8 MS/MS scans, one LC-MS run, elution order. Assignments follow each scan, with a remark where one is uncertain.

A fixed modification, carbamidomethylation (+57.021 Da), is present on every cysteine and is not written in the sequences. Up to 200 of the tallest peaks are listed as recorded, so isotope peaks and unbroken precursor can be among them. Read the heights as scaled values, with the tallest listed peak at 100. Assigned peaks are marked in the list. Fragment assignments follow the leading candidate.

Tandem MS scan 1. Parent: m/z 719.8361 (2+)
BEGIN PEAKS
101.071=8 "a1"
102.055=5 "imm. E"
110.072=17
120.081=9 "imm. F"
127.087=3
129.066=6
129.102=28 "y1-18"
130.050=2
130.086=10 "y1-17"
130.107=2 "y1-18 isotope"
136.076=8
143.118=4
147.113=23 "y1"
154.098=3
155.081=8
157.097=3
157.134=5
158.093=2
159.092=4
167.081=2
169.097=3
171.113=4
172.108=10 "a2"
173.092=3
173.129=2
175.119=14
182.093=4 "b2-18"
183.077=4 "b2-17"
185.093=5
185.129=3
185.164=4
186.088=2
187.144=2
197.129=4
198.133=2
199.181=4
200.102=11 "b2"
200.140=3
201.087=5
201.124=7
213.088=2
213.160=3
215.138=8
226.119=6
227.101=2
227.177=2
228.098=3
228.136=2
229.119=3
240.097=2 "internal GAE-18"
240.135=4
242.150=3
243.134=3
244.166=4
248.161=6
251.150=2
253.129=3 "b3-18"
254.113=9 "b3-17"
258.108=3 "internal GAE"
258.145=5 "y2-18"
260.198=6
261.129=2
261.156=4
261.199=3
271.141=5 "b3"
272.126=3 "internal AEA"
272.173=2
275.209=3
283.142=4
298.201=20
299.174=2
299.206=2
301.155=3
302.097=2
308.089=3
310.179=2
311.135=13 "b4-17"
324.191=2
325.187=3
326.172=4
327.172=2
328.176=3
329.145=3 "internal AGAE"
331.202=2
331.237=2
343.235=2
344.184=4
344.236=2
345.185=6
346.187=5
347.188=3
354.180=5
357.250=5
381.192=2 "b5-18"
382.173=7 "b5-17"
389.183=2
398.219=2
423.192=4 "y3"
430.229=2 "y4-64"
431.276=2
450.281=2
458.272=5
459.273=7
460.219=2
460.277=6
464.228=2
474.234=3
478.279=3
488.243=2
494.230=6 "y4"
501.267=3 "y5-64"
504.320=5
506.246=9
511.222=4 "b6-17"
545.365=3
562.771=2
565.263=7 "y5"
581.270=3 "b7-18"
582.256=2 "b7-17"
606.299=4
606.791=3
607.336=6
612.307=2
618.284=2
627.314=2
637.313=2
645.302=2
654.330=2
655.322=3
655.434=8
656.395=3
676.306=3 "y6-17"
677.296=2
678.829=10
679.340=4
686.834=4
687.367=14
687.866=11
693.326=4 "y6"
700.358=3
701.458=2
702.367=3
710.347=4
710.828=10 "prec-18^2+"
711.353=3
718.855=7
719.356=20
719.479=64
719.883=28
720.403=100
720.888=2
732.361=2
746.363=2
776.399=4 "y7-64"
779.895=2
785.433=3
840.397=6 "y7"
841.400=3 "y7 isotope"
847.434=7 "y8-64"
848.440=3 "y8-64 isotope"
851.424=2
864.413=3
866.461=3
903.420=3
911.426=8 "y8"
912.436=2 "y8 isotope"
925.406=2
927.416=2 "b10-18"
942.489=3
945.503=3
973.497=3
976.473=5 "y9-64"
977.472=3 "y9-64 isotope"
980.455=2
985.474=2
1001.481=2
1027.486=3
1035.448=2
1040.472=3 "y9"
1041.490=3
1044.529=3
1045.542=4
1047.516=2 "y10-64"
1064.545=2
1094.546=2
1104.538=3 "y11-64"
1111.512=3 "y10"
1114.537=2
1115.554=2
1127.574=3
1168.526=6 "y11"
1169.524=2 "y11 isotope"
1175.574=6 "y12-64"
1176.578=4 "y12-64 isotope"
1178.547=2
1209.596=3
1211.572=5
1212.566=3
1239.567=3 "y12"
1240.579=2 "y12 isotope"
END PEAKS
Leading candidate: QAAGAEAFQAAM(+15.99)EK - 0.99

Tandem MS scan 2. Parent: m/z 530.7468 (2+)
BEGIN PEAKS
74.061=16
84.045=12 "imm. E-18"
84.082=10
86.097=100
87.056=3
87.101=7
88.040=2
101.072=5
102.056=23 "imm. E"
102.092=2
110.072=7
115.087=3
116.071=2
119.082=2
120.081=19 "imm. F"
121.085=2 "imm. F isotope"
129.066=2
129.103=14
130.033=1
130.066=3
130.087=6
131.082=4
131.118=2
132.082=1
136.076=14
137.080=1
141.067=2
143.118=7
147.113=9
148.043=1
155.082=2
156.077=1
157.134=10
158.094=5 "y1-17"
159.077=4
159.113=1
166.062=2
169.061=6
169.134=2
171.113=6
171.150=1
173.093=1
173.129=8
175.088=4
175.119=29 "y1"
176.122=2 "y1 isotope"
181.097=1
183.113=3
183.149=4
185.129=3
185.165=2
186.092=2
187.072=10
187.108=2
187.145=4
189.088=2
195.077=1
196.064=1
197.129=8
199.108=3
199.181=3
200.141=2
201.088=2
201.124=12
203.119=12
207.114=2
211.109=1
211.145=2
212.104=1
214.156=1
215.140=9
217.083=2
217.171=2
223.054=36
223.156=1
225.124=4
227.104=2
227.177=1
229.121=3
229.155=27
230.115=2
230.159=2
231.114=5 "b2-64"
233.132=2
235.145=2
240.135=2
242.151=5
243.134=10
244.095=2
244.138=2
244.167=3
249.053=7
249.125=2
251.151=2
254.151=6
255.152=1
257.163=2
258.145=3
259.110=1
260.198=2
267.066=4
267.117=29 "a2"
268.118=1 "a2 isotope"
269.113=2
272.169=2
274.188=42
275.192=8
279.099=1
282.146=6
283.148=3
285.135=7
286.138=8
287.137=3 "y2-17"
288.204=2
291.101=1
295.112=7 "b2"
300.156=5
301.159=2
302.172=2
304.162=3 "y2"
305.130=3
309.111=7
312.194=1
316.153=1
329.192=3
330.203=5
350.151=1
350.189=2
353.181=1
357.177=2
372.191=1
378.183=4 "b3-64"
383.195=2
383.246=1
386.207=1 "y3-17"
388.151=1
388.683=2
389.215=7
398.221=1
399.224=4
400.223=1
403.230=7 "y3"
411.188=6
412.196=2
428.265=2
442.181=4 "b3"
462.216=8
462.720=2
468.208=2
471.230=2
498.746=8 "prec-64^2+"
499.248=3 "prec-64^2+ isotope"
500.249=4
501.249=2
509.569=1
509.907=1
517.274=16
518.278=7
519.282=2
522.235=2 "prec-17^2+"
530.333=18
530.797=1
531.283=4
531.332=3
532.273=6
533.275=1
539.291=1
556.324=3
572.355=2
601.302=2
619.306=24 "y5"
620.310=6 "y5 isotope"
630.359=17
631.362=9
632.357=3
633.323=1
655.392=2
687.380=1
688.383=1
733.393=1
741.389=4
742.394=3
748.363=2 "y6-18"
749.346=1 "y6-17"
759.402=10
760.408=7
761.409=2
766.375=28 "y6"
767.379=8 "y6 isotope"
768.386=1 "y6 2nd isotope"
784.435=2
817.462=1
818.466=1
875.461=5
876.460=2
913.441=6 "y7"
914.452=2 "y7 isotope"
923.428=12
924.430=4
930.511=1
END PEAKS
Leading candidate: M(+15.99)FFSEVER - 0.90
Probably co-isolated: EGLEIQDVR (2+, m/z 529.78): 187.072 (b2) | 274.188 (y2) | 300.156 (b3) | 389.215 (y3) | 517.274 (y4) | 630.359 (y5) | 759.402 (y6)

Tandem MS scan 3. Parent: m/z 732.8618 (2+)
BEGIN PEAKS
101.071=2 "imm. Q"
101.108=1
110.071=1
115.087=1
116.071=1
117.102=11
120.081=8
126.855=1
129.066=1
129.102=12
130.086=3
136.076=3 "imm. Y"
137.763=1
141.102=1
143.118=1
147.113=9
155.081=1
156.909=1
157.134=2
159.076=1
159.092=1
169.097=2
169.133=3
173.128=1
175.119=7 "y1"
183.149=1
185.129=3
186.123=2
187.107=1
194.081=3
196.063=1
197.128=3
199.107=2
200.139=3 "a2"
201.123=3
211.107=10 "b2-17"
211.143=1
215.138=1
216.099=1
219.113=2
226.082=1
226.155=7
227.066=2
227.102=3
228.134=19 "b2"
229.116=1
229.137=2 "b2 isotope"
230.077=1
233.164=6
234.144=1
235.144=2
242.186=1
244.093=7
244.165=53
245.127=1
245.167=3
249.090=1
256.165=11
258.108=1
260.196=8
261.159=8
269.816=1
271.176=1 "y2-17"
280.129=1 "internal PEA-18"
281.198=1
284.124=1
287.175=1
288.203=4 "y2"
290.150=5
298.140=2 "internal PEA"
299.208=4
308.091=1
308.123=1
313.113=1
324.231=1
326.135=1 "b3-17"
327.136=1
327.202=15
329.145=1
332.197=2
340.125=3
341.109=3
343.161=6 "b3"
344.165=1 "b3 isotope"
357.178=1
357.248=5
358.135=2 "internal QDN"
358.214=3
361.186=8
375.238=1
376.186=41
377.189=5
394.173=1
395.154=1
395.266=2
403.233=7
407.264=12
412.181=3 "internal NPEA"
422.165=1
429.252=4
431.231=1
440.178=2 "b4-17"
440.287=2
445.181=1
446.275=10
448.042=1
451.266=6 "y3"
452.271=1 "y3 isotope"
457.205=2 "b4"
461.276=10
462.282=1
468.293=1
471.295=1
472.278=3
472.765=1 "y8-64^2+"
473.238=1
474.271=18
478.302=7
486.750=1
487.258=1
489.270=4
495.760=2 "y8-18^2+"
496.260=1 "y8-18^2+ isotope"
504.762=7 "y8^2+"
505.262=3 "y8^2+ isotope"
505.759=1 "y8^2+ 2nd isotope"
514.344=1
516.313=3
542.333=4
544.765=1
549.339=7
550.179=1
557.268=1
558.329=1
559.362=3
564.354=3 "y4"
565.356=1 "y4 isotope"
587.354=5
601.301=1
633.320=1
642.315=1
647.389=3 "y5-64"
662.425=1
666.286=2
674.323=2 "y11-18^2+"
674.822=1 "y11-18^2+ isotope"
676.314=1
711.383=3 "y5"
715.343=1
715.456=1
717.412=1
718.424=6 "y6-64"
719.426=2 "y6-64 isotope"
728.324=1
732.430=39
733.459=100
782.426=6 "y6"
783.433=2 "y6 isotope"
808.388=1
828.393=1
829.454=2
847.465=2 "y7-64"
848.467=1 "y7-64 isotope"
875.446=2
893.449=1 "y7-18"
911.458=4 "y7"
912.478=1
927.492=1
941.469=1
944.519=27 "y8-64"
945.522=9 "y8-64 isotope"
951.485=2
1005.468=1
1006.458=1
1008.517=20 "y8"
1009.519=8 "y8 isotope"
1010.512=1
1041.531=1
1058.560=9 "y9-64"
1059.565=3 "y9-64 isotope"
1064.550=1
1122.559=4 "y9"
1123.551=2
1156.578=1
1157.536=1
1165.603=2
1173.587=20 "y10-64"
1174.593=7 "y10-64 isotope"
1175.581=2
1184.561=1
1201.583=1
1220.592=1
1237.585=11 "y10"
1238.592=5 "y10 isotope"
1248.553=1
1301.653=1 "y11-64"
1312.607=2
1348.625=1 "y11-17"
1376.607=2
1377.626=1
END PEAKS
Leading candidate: VQDNPEAM(+15.99)IYLR - 0.99

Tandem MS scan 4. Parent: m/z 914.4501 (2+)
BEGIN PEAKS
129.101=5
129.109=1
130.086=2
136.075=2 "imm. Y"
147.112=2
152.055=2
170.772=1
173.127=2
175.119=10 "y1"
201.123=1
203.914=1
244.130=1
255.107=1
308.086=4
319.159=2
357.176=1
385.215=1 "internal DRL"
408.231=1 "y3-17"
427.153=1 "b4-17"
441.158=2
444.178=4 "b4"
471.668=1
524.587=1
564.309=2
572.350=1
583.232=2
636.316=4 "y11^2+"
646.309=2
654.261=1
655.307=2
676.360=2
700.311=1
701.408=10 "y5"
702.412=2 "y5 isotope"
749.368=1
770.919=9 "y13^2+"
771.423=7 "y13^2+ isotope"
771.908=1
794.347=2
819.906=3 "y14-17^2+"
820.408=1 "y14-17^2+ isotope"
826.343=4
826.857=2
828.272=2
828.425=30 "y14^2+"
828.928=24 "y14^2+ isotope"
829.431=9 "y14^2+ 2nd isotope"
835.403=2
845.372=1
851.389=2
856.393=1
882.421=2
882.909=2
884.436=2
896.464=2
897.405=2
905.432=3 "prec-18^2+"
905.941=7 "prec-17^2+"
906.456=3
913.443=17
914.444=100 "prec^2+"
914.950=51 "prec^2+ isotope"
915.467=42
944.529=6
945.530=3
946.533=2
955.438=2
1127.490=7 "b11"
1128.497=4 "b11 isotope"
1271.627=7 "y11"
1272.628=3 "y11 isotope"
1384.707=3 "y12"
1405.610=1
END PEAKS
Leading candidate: GDDRLPAGTEDYIHIR - 0.90

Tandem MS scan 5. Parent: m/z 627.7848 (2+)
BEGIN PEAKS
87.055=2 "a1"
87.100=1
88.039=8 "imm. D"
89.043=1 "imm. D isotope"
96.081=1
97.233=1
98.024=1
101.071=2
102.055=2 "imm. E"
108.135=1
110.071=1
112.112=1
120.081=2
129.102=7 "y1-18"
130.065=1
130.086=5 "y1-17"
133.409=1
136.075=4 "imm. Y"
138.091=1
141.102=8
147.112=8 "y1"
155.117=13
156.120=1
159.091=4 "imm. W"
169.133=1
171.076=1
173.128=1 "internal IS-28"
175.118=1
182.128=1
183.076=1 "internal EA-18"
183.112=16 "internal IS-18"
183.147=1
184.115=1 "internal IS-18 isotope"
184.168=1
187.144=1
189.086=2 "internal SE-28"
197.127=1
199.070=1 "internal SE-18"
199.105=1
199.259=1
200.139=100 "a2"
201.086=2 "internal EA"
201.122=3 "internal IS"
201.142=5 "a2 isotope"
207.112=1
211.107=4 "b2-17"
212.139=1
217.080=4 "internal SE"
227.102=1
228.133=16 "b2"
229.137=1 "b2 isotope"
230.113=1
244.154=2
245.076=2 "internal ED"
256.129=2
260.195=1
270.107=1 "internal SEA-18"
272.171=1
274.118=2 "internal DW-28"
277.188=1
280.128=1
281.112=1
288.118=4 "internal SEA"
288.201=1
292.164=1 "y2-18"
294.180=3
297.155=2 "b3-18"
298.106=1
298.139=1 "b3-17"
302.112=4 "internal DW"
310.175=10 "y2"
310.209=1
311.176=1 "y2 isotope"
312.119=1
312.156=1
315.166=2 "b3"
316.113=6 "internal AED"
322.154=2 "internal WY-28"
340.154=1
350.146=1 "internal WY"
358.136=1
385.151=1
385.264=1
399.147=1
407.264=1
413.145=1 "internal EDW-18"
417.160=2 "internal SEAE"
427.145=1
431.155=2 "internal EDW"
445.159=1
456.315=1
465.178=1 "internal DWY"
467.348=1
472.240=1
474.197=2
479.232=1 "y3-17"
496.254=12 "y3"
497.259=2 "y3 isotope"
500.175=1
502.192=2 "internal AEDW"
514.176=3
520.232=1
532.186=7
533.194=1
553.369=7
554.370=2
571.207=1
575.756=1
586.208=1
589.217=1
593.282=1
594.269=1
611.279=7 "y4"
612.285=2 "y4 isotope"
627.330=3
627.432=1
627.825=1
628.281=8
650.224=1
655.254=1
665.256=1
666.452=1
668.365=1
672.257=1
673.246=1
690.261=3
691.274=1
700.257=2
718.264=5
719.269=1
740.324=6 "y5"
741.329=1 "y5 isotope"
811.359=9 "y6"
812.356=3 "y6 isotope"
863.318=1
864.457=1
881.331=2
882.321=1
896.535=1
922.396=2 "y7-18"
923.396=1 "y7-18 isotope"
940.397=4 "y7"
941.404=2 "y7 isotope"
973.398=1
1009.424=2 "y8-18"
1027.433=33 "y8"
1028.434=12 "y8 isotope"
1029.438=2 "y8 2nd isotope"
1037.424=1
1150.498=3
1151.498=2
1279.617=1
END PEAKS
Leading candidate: NISEAEDWYK - 0.99

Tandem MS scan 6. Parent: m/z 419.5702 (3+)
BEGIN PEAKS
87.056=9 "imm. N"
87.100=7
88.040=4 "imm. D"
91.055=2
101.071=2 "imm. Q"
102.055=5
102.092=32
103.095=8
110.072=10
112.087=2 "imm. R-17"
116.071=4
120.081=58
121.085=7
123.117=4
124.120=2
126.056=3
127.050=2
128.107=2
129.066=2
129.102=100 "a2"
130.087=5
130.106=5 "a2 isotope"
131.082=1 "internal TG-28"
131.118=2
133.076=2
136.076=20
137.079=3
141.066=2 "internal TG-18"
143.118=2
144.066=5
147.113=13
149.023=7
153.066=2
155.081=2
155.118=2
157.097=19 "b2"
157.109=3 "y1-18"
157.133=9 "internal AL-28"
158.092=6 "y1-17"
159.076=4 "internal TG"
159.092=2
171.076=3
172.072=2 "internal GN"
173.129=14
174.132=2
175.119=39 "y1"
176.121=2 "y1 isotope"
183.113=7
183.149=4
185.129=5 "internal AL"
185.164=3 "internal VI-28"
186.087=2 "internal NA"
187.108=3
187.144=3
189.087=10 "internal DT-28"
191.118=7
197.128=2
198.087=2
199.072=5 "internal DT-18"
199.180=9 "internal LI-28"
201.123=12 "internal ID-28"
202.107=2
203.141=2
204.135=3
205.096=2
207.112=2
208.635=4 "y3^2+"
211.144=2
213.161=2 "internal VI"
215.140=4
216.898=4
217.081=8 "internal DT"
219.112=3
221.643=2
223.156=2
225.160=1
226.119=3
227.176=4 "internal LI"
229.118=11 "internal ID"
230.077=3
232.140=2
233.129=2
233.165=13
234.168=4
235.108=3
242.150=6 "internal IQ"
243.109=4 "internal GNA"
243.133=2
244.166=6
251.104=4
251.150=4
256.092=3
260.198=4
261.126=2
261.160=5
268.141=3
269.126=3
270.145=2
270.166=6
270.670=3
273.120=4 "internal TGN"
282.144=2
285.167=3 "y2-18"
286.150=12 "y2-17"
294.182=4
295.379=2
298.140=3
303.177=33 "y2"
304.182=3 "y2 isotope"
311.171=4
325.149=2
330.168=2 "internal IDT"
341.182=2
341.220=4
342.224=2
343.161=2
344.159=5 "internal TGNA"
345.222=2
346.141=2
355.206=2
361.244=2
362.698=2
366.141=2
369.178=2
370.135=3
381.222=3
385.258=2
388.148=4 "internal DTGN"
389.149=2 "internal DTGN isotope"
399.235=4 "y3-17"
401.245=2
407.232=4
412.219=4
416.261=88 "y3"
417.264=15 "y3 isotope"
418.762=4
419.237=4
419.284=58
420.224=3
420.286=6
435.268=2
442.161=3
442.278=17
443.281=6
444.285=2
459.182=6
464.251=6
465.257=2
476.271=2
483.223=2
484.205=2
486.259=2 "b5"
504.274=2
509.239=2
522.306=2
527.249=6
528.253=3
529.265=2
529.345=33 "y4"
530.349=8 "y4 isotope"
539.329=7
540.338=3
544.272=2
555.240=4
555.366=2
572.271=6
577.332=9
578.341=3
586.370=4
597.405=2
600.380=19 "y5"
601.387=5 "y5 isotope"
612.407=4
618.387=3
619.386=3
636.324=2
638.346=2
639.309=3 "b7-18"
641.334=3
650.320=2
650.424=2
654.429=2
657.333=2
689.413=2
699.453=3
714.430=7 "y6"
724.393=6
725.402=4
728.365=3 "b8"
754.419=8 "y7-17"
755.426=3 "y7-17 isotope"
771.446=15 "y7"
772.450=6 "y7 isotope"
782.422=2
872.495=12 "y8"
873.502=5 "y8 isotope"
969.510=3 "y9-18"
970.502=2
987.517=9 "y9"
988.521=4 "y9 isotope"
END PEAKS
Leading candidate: GVIDTGNALIQR - 0.99

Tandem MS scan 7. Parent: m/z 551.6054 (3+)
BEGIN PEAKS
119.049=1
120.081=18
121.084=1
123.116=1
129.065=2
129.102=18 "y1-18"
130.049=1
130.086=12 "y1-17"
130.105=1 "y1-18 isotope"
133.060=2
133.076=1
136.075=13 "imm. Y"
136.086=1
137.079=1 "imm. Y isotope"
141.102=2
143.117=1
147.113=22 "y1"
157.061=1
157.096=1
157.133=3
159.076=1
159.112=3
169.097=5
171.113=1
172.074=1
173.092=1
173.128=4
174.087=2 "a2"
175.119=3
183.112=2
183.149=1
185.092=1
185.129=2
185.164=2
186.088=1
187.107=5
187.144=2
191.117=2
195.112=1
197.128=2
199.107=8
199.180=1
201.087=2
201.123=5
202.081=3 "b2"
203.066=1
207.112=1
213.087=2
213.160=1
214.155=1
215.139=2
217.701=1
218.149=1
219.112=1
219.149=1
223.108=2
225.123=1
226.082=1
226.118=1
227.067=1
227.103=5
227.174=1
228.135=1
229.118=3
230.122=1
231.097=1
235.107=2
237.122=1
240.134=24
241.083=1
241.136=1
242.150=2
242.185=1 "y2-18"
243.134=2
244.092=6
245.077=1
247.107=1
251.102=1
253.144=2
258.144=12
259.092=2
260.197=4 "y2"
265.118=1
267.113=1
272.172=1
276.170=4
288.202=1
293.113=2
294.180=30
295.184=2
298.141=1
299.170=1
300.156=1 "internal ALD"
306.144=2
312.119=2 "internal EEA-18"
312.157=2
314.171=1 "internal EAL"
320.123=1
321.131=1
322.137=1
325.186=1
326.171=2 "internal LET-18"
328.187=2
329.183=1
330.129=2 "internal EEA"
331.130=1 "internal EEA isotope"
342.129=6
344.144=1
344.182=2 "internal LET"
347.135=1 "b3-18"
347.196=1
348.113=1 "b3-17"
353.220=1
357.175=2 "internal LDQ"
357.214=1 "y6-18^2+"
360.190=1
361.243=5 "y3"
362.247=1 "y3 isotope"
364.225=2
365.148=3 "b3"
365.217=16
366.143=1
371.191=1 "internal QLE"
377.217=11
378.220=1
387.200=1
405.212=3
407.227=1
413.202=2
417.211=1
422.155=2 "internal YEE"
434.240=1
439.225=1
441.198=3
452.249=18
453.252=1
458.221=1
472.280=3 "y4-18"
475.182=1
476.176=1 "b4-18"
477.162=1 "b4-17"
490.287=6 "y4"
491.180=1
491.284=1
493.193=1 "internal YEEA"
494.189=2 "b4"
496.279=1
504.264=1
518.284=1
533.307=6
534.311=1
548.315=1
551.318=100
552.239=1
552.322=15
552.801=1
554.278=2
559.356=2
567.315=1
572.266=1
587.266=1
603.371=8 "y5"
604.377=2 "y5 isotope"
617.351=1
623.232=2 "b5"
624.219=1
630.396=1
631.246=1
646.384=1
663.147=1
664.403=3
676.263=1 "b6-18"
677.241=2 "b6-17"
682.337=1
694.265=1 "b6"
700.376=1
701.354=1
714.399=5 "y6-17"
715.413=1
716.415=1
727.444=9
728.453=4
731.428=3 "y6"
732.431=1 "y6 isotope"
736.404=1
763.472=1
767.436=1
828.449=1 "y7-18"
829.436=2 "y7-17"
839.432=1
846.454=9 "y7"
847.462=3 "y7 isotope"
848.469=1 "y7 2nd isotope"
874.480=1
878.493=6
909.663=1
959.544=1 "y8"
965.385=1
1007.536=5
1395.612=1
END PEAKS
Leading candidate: NSYEEALDQLETLK - 0.50 / NSYEEALDQLETIK - 0.50
I/L variants: identical fragment masses.

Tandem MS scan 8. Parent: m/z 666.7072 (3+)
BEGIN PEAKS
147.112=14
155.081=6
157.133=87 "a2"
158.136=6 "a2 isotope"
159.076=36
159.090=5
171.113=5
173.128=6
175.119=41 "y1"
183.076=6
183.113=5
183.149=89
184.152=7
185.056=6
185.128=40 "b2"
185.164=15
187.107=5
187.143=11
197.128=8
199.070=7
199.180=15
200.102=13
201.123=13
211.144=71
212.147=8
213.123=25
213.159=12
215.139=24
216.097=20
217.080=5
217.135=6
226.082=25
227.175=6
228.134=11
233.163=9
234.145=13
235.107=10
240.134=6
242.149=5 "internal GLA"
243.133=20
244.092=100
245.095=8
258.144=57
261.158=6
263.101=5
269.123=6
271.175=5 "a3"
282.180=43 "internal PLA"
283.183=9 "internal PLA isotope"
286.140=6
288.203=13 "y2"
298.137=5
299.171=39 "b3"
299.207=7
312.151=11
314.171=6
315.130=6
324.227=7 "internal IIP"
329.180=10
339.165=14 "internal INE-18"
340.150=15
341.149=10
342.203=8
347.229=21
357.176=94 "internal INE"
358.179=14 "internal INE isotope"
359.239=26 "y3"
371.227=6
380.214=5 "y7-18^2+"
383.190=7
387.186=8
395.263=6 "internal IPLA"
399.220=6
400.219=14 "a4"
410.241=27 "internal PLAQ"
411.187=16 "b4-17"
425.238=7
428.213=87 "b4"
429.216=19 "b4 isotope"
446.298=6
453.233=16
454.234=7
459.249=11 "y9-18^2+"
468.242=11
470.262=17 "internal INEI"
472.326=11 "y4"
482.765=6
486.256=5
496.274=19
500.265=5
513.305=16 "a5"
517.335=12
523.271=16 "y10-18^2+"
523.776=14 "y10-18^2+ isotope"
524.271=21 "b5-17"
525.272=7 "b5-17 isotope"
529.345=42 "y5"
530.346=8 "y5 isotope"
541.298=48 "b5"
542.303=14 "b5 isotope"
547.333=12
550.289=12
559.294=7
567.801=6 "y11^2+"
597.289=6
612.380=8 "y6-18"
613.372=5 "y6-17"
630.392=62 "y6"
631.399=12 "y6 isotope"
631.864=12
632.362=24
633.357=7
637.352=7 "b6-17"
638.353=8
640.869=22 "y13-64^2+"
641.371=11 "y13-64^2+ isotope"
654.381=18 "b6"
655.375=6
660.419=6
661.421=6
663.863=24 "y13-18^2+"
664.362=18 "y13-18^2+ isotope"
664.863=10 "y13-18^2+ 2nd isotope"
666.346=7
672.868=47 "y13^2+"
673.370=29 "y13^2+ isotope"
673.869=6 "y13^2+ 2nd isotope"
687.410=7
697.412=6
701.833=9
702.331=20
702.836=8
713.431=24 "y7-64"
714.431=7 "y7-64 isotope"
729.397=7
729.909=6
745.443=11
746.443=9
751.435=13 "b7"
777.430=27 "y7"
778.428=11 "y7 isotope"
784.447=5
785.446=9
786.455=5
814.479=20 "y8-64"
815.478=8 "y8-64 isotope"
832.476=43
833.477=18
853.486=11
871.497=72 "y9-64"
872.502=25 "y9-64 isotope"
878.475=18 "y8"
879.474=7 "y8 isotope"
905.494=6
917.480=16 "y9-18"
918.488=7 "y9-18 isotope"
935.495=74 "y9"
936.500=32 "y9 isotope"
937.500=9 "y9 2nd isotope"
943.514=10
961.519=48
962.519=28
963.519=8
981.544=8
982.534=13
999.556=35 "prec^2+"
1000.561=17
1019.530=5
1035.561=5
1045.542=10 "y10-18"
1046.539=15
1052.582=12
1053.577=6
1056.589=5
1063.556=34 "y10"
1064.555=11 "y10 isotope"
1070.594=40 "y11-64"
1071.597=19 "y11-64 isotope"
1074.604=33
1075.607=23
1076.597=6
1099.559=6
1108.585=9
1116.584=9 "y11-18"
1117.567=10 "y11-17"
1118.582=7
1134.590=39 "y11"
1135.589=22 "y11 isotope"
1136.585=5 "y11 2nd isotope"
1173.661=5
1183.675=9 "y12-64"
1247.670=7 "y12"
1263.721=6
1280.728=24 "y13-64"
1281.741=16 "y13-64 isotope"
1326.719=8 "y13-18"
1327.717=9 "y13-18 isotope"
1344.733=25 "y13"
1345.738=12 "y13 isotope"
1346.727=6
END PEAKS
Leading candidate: AINEIIPLAQGTM(+15.99)TGLAIR - 0.99

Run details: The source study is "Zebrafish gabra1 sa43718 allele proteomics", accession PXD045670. Sample from Danio rerio. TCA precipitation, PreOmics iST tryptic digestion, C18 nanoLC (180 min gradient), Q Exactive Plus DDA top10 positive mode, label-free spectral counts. Sample details: material: whole brain homogenate. Enzyme used for proteolysis: trypsin.